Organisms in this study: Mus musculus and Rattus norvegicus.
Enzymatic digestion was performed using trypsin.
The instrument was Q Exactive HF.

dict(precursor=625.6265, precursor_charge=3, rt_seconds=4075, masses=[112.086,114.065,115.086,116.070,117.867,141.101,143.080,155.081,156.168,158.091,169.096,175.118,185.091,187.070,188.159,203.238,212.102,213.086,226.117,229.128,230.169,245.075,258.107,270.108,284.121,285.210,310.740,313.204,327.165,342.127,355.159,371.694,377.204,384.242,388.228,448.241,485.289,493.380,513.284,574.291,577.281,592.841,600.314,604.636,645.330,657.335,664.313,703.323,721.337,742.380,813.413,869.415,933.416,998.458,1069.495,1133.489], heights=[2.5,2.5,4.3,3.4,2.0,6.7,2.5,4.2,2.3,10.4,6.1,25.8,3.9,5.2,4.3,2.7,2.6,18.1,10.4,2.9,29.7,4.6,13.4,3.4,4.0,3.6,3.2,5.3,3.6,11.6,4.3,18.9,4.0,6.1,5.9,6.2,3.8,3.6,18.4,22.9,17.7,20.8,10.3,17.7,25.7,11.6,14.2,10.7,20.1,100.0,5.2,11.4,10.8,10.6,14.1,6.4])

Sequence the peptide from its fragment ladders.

The 3+ precursor ion, m/z 625.6265, has neutral mass 1873.858 Da.

We read the y series from the C-terminus, starting from water plus a proton (19.018):
y1 175.118: +156.100 = R
y? 388.228: +213.110 = a gap that could be G + R, or N + V
y? 574.291: +186.063 = a gap that could be W, or A + D, or E + G
y? 645.330: +71.039 = A
y? 742.380: +97.050 = P
y? 813.413: +71.033 = A
The last y ion falls 1061.45 short of MH+, which corresponds to an open gap

b ions read from the N-terminal end; the starting point is a proton (1.007):
b1 377.204: +376.197 = M(+15.99) with the terminal +229.16
b2 448.241: +71.037 = A
b3 577.281: +129.040 = E
b4 664.313: +87.032 = S
b5 721.337: +57.024 = G
b7 933.416: +212.079 = a gap that could be D + P
b9 1133.489: +200.073 = a gap that could be A + E

b 933.416 plus y 813.413 differs from the neutral mass plus two protons by 129.04 = E

Result: [TMT6plex]-M[Oxidation]AESG<gap 212.079>EAPA<gap 186.063><gap 213.110>R, incomplete where a mass is shown.

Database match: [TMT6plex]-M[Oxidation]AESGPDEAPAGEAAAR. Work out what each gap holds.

- PD: calculated 212.080, observed 212.079
- GE: calculated 186.064, observed 186.063
- AAA: calculated 213.111, observed 213.110
Peptide mass: 1873.868 Da (calculated).

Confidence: 99%
Labelled peaks: 112.086 [imm R-NH3], 115.086 [int AA-CO], 141.101 [int AP-CO], 143.080 [int AA], 155.081 [int GP], 158.091 [y1-NH3], 169.096 [int AP], 175.118 [y1], 185.091 [int PD-CO], 187.070 [int GE], 213.086 [int PD], 226.117 [int PAG], 229.128 [y2-NH3], 230.169 [tag ion], 245.075 [int DE], 258.107 [int AGE], 270.108 [int GPD], 342.127 [int PDE], 355.159 [int PAGE], 371.694 [y8^2+], 377.204 [b1], 384.242 [b2-CH4SO], 388.228 [y4], 448.241 [b2], 513.284 [b3-CH4SO], 574.291 [y6], 577.281 [b3], 600.314 [b4-CH4SO], 645.330 [y7], 657.335 [b5-CH4SO], 664.313 [b4], 703.323 [b5-H2O], 721.337 [b5], 742.380 [y8], 813.413 [y9], 869.415 [b7-CH4SO], 933.416 [b7], 998.458 [b8-CH4SO], 1069.495 [b9-CH4SO], 1133.489 [b9]